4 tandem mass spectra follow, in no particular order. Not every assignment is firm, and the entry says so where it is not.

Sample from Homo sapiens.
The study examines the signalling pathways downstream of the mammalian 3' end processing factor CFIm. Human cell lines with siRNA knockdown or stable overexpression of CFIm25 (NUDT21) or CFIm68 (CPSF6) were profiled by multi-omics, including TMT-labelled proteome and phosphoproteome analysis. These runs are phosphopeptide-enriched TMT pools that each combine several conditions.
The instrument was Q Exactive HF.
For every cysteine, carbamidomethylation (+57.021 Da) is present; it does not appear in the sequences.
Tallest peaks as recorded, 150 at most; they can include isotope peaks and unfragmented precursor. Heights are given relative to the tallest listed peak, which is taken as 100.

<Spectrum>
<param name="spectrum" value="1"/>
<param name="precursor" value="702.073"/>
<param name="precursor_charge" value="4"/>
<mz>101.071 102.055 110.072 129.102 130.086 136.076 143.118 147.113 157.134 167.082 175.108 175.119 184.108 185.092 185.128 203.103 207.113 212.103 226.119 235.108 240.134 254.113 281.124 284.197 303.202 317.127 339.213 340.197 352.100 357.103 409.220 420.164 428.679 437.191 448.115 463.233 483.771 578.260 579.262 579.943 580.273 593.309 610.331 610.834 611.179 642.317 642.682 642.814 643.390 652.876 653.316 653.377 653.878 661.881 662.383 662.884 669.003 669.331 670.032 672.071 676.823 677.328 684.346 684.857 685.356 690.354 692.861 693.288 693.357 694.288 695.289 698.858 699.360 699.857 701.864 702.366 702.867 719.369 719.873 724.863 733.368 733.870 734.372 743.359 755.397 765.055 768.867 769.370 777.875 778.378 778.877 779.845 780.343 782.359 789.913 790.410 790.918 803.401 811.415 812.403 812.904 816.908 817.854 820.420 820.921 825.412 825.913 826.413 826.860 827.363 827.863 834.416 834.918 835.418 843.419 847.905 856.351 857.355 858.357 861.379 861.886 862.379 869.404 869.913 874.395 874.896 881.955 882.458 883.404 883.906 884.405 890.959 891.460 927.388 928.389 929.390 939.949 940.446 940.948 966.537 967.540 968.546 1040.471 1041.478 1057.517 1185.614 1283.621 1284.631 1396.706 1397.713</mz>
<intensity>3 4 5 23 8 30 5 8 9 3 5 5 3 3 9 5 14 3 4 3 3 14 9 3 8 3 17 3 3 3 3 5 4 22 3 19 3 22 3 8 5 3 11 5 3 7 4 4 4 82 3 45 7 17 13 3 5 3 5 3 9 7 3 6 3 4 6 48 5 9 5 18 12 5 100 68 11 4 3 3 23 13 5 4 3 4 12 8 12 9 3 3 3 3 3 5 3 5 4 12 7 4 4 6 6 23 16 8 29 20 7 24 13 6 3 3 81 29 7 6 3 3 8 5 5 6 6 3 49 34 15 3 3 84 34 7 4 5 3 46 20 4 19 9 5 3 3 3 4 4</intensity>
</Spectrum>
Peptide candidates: no confident match
Measured neutral mass: 2804.263 Da

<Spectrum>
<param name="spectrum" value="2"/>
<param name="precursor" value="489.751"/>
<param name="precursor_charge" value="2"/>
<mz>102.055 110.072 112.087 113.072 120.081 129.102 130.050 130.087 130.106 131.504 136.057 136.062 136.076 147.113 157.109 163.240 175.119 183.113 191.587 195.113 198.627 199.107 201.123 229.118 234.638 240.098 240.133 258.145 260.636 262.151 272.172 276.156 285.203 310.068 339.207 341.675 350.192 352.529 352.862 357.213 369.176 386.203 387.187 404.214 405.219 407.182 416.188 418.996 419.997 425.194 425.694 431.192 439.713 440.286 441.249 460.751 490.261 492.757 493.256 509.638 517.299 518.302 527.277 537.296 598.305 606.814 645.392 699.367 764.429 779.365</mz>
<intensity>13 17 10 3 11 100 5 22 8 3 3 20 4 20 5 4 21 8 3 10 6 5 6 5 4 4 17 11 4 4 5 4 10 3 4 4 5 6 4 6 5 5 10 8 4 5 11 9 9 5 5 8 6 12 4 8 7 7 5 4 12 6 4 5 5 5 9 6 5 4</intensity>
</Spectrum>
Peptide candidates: none found
Measured neutral mass: 977.487 Da

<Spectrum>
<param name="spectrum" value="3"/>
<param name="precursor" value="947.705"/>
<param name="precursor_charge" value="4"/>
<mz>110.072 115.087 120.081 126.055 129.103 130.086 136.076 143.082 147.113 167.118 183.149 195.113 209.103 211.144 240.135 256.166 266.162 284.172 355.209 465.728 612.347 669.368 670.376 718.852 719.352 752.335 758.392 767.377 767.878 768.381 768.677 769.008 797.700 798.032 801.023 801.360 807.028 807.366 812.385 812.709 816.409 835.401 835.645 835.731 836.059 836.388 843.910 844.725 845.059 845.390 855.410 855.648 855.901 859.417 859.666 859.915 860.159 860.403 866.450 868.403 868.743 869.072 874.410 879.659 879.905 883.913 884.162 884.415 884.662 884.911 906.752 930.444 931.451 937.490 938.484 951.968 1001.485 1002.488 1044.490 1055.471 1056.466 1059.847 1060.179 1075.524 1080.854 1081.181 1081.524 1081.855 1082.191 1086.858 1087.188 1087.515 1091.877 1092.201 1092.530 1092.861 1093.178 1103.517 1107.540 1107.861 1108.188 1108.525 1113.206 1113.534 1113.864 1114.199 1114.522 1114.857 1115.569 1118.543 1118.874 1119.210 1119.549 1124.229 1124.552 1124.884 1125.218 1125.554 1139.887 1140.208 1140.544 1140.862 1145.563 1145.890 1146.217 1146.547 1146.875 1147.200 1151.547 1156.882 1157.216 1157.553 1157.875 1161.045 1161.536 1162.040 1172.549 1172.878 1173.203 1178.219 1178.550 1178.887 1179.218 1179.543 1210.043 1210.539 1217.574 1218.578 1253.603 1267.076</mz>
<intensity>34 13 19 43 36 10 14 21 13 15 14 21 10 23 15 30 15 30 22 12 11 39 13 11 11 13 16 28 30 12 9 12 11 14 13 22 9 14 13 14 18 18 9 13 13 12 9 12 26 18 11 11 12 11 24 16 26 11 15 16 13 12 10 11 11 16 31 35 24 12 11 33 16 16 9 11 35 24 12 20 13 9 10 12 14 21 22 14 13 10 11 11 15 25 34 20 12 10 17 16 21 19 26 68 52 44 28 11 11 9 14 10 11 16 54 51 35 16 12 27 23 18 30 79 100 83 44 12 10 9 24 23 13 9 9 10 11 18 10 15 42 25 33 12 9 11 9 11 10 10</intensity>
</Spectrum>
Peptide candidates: no confident match
Measured neutral mass: 3786.791 Da

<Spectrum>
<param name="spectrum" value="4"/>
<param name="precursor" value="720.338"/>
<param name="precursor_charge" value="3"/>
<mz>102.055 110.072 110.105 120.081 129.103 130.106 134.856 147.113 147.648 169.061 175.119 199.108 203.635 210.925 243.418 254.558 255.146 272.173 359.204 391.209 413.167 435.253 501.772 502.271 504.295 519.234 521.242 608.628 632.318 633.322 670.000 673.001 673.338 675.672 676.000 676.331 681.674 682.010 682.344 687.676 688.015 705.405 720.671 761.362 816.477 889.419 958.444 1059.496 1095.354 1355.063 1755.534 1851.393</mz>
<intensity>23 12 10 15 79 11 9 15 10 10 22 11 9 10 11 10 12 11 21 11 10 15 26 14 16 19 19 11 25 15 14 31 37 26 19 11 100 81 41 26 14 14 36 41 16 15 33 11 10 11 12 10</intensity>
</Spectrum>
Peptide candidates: {"FSRLPSKADTS[+79.9663]QEICSPR": "85%", "FSRLPSKADT[+79.9663]SQEICSPR": "15%"}
Positional isomers that this scan does not fully resolve.
Molecular formula: C87H144N27O33PS
Theoretical neutral mass: 2157.9878 Da
Intensity explained: 36%
Measured neutral mass: 2157.992 Da
Assignments for the leading candidate:
mz,ion
761.362,y6
958.444,y8-H3PO4
687.676,prec-H3PO4 3+
501.772,b9 2+
632.318,y5
102.055,imm. E
175.119,y1
359.204,y3
519.234,y4
816.477,b7
504.295,b4
889.419,y7
435.253,b8-H2O 2+
120.081,imm. F
633.322,y5 iso1
502.271,b9 2+ iso1
688.015,prec-H3PO4 3+ iso1
255.146,y2-NH3
272.173,y2
1059.496,y9-H3PO4
391.209,b3